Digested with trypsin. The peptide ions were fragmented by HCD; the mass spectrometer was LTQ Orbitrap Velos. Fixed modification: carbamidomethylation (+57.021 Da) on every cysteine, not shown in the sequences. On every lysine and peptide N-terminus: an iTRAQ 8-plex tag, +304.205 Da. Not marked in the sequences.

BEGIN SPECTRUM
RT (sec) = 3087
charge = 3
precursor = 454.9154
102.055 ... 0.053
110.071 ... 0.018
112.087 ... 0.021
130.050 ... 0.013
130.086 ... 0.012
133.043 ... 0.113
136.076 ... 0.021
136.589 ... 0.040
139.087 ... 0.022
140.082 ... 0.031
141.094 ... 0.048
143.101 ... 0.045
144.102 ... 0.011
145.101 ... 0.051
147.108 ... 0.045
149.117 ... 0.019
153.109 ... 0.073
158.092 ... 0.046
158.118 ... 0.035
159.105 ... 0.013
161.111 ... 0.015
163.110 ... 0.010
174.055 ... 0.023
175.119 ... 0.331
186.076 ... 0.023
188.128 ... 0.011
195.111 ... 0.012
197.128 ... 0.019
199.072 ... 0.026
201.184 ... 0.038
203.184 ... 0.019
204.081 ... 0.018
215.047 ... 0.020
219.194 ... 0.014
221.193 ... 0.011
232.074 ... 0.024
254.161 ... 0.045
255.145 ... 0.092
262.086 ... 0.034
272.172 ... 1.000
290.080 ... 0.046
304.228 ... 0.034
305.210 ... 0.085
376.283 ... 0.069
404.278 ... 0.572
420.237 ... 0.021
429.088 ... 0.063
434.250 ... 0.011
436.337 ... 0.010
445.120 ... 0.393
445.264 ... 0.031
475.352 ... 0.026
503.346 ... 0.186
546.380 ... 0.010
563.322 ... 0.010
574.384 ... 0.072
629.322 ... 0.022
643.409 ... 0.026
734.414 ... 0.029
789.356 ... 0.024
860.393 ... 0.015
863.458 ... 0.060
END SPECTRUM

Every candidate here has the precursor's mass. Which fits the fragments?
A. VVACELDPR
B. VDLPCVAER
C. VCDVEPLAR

Option A. Per candidate, the matched b and y ions number 11 for A, 2 for B and 2 for C.

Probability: 0.99
Fragment matches: 102.055 = imm. E, 112.087 = imm. R-NH3, 133.043 = imm. C(cam), 136.589 = y2(2+), 158.092 = y1-NH3, 175.119 = y1, 204.081 = internal AC-CO, 232.074 = internal AC, 254.161 = y2-H2O, 255.145 = y2-NH3, 262.086 = internal CE-CO, 272.172 = y2, 290.080 = internal CE, 305.210 = cleaved tag, 376.283 = a1, 404.278 = b1, 475.352 = a2, 503.346 = b2, 574.384 = b3, 629.322 = y5, 734.414 = b4, 789.356 = y6, 860.393 = y7, 863.458 = b5